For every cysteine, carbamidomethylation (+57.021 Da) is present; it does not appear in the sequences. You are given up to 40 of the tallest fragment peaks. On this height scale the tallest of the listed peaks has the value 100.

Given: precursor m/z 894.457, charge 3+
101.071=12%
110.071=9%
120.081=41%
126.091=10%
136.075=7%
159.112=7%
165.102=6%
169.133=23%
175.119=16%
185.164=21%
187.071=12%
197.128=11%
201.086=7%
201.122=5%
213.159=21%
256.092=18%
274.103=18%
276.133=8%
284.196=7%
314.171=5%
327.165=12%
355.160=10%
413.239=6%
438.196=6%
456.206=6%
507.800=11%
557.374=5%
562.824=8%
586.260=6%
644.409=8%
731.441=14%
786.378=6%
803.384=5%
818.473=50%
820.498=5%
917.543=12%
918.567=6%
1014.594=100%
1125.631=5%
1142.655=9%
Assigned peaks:
* 175.119 = y1+
* 557.374 = y5+
* 644.409 = y6+
* 731.441 = y7+
* 818.473 = y8+
* 917.543 = y9+
* 1014.594 = y10+
* 507.800 = y10++
* 1142.655 = y11+
* 187.071 = b2+
* 274.103 = b3+
* 1125.631 = y11-NH3+
* 562.824 = y11-H2O++
* 256.092 = b3-H2O+
* 355.160 = b4-H2O+
* 456.206 = b5-H2O+
* 169.133 = internal-PV-CO
* 185.164 = internal-VL-CO
* 197.128 = internal-PV
* 201.122 = internal-VT
* 213.159 = internal-VL
* 276.133 = internal-FQ
* 284.196 = internal-AVL
* 586.260 = internal-DYHK[+42.0106]
* 101.071 = Q immonium
* 110.071 = H immonium
* 120.081 = F immonium
* 126.091 = K(ac)-NH3 immonium
* 136.075 = Y immonium
Proposed sequence: ADSVTVDYHK[+42.0106]SFFQPVSSSAVLVR (highly likely)
Mods: acetylation on K10
Chemical formula: C121H185N31O38
Theoretical neutral mass: 2680.3497 Da
Share of listed intensity explained: 87%
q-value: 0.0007
Protein match: Pyridoxal-dependent decarboxylase (desA, Q9L072)
Residues: 284-307

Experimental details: The sample material stems from Streptomyces coelicolor. Mycelium from TSB with 50 mM glucose was lysed in urea buffer with deacetylase inhibitors, TCA-precipitated and trypsin-digested. Acetyl- or succinyl-lysine peptides were enriched with antibody beads and run by nanoLC-MS/MS, data-dependent top 20, on a Q Exactive Orbitrap. Conditions of this sample: strain: M145; material: mycelium cells; medium: TSB with 50 mM glucose; time: log phase, 2 days. Digestion of the proteins employed trypsin. Fragmentation by HCD; spectra measured on Q Exactive HF-X.